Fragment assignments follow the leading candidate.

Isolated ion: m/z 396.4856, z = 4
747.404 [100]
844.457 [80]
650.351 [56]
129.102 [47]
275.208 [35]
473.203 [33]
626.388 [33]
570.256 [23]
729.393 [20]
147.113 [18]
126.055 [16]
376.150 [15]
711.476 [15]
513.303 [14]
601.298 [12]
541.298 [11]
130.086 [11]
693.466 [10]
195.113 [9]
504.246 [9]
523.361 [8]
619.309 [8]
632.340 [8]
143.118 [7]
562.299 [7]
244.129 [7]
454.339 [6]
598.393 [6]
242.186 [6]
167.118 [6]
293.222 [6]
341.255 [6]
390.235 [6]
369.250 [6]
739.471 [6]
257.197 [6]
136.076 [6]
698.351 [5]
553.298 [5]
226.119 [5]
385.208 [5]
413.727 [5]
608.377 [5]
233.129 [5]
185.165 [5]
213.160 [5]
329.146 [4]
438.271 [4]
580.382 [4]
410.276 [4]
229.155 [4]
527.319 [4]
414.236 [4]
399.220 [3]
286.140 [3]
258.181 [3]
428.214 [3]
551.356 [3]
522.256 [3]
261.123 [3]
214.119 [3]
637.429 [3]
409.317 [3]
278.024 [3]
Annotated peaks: 147.113: y1 +K, 275.208: y2 +K, 390.235: y3 +D, 553.298: y4 +Y, 650.351: y5 +P, 747.404: y6 +P, 844.457: y7 +P, 242.186: b2 +LK, 341.255: b3 +V, 454.339: b4 +L, 626.388: b6 +DG, 739.471: b7 +I, 129.102: y1-H2O, 130.086: y1-NH3, 257.197: y2-H2O, 258.181: y2-NH3, 632.340: y5-H2O, 729.393: y6-H2O, 413.727: y7-H2O++, 551.356: b5-H2O, 608.377: b6-H2O, 598.393: a6, 711.476: a7, 167.118: int PP-CO, 185.165: int VL-CO, 195.113: int PP, 213.160: int VL, 233.129: int PY-CO, 244.129: int DK, 261.123: int PY, 286.140: int LDG, 376.150: int PYD, 385.208: int VLDG, 473.203: int PPYD, 504.246: int PYDK, 570.256: int PPPYD, 601.298: int PPYDK, 698.351: int PPPYDK, 136.076: imm Y
Shortlist:
- LKVLDGIPPPYDKK (firm, 99%)
PTMs: none
Formula: C75H123N17O20
Calculated mass: 1581.9130 Da
Cleavages seen: 11 of 13
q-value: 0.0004
Precursor neutral mass: 1581.913 Da

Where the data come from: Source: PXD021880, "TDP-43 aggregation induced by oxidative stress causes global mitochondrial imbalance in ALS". organism=Mus musculus. enzyme=trypsin. Tandem mass spectra were obtained on Q Exactive HF. The peak lists were processed by MaxQuant, which moves fragments of known charge to their 1+ m/z.